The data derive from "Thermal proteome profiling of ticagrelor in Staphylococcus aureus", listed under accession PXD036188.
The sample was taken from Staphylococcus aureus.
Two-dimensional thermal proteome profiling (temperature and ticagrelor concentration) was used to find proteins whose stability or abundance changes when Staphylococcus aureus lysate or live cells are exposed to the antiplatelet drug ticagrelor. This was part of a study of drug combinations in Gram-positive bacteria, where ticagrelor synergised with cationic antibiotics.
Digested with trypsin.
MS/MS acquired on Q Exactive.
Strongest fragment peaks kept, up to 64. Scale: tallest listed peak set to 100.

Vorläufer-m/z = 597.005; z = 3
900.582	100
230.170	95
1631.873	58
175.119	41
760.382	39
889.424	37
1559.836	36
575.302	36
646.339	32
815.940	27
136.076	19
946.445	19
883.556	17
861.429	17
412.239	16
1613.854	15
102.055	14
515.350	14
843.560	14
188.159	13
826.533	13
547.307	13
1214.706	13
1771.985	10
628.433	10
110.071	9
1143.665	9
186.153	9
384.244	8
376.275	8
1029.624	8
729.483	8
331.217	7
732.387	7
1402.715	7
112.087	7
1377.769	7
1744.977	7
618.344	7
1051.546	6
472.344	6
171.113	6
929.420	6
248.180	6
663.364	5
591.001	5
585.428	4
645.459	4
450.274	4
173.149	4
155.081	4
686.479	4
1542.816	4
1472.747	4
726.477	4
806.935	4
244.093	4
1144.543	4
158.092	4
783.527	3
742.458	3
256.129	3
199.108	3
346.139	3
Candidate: (+229.16)-E(-18.01)AYANEGPTLK(+229.16)R
Confidence in the match: 0.90
Other possibilities: none in contention
Mods: a TMT 6/10/11-plex tag on the N-terminus, dehydration on E1 and a TMT 6/10/11-plex tag on K11
Theoretical neutral mass: 1787.9936 Da
Share of listed intensity explained: 71%
Cleavages seen: 8 of 11
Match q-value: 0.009
Protein: Large ribosomal subunit protein uL22 (rplV, Q99S26)
Position in protein: 73-84
Taxon: Staphylococcus aureus
Precursor neutral mass: 1787.993 Da
Ion assignments: 175.119 is y1, 645.459 is y3, 843.560 is y5, 900.582 is y6, 1029.624 is y7, 1143.665 is y8, 1214.706 is y9, 1377.769 is y10, 412.239 is b2, 575.302 is b3, 646.339 is b4, 760.382 is b5, 889.424 is b6, 946.445 is b7, 1144.543 is b9, 158.092 is y1-NH3, 515.350 is y2-NH3, 628.433 is y3-NH3, 729.483 is y4-NH3, 826.533 is y5-NH3, 883.556 is y6-NH3, 929.420 is b7-NH3, 384.244 is a2, 547.307 is a3, 618.344 is a4, 732.387 is a5, 861.429 is a6, 591.001 is parent-H2O+++, 155.081 is internal-GP, 171.113 is internal-PT-CO, 199.108 is internal-PT, 244.093 is internal-NE, 256.129 is internal-GPT, 102.055 is E immonium, 112.087 is R-NH3 immonium, 136.076 is Y immonium, 230.170 is tag ion